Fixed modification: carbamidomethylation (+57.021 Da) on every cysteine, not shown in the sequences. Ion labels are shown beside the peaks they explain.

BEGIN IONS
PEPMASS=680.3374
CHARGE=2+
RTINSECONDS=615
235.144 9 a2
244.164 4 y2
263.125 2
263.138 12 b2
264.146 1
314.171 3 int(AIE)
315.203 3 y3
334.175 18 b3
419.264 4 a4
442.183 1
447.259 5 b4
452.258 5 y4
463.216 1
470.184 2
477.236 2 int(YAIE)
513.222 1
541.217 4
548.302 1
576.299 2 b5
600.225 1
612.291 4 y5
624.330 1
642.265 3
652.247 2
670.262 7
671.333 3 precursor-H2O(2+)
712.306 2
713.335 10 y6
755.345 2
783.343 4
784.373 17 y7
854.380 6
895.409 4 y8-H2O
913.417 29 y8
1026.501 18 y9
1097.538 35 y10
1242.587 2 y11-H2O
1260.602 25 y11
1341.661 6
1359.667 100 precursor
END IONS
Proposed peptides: {"VYAIEATCHAPK": "almost certain"}
PTMs: only the fixed ones
Formula: C60H94N16O18S
Calculated monoisotopic mass: 1358.6653 Da
Precursor mass error: -3.7 ppm
Explained intensity: 87%
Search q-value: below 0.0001
Neutral mass: 1358.660 Da
Stretches of unproven order: P11-K12

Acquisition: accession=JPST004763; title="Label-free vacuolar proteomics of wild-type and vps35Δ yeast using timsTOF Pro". The biological material was derived from Saccharomyces cerevisiae. Experimental condition: strain: BY4741; material: isolated vacuoles; genotype: vps35 deletion; time: stationary phase. The enzyme used for digestion was trypsin. Analysis was carried out on timsTOF Pro.